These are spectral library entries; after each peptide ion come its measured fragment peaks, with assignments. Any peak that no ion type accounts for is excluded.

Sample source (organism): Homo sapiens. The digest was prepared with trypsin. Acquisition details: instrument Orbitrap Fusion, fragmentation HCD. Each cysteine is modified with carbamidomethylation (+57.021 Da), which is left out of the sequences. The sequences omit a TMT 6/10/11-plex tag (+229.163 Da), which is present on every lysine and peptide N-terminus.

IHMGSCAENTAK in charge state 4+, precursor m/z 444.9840
102.055:76 <immonium E>
104.053:66 <immonium M>
110.071:227 <immonium H>
133.043:64 <immonium C(cam)>
230.170:254 <tag ion>
240.660:57 <b2++>
315.259:70 <a1>
334.691:136 <b4++>
343.254:186 <b1>
369.202:104 <b5-H2O++>
376.276:1000 <y1>
378.207:156 <b5++>
447.313:501 <y2>
449.215:177 <b6-H2O++>
458.223:233 <b6++>
480.313:336 <b2>
493.741:165 <b7++>
548.361:110 <y3>
558.263:152 <b8++>
611.355:71 <b3>
615.284:67 <b9++>
644.396:47 <y4-H2O>
645.379:56 <y4-NH3>
662.404:50 <y4>
668.376:68 <b4>
737.397:48 <b5-H2O>
755.407:80 <b5>
Estimated confidence: 99%

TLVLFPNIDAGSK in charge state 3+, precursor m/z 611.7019
120.081:365 <immonium F>
184.108:52 <internal PN-CO>
212.103:404 <internal PN>
229.118:27 <internal ID>
230.170:128 <tag ion>
325.187:77 <internal PNI>
331.218:48 <b1>
343.161:23 <internal NID>
359.172:26 <internal FPN>
376.276:231 <y1>
440.214:207 <internal PNID>
444.302:133 <b2>
463.308:216 <y2>
507.277:25 <y8-NH3++>
511.251:25 <internal PNIDA>
515.376:30 <a3>
515.790:53 <y8++>
520.329:625 <y3>
543.370:492 <b3>
573.357:22 <y4-H2O>
591.366:476 <y4>
656.455:987 <b4>
688.383:54 <y5-H2O>
706.394:681 <y5>
775.529:119 <a5>
801.468:24 <y6-H2O>
803.524:1000 <b5>
819.478:117 <y6>
933.522:65 <y7>
1013.540:29 <y8-NH3>
1014.622:209 <b7>
1030.573:75 <y8>
Estimated confidence: 99%

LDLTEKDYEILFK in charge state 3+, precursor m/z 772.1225
120.081:69 <immonium F>
230.170:687 <tag ion>
315.259:122 <a1>
343.254:181 <b1>
376.276:450 <y1>
458.281:590 <b2>
523.344:488 <y2>
571.366:86 <b3>
579.860:110 <b6++>
636.428:408 <y3>
637.375:1000 <b7++>
672.415:95 <b4>
718.906:174 <b8++>
749.512:360 <y4>
757.455:343 <y8++>
766.121:255 <parent-H2O+++>
783.427:778 <b9++>
801.455:165 <b5>
821.980:106 <y9++>
839.970:490 <b10++>
872.500:137 <y10++>
878.556:167 <y5>
896.512:416 <b11++>
929.043:479 <y11++>
970.046:132 <b12++>
986.557:369 <y12++>
1041.619:562 <y6>
1139.625:46 <y7-NH3>
1156.644:132 <y7>
1273.743:54 <b7>
1565.840:89 <b9>
Estimated confidence: 99%

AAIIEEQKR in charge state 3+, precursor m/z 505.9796
102.055:186 <immonium E>
112.087:114 <immonium R-NH3>
158.092:170 <y1-NH3>
175.119:779 <y1>
230.170:858 <tag ion>
273.212:96 <a1>
301.207:173 <b1>
330.721:434 <y3++>
372.244:356 <b2>
395.242:792 <y4++>
457.334:71 <a3>
485.329:1000 <b3>
499.976:101 <parent-H2O+++>
515.350:180 <y2-NH3>
516.305:110 <y6++>
572.850:144 <y7++>
598.414:541 <b4>
608.368:339 <y8++>
643.412:153 <y3-NH3>
671.406:447 <b8++>
727.456:661 <b5>
772.452:154 <y4-NH3>
856.496:216 <b6>
901.498:141 <y5-NH3>
918.519:104 <y5>
984.555:70 <b7>
1031.604:127 <y6>
Estimated confidence: 99%

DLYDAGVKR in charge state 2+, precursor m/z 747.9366
175.119:208 <y1>
230.170:251 <tag ion>
345.197:267 <b1>
380.255:224 <y5++>
430.286:61 <a2>
437.769:28 <y6++>
458.281:136 <b2>
532.378:38 <y2>
575.843:469 <y8++>
593.350:28 <a3>
621.346:96 <b3>
660.879:88 <b8++>
688.467:63 <y4>
736.373:708 <b4>
738.932:226 <parent-H2O++>
739.428:1000 <parent-NH3++>
742.480:72 <y5-NH3>
759.504:859 <y5>
807.411:55 <b5>
857.507:40 <y6-NH3>
864.425:40 <b6>
874.531:107 <y6>
963.500:52 <b7>
1020.565:25 <y7-NH3>
1037.594:142 <y7>
1150.680:206 <y8>
Estimated confidence: 99%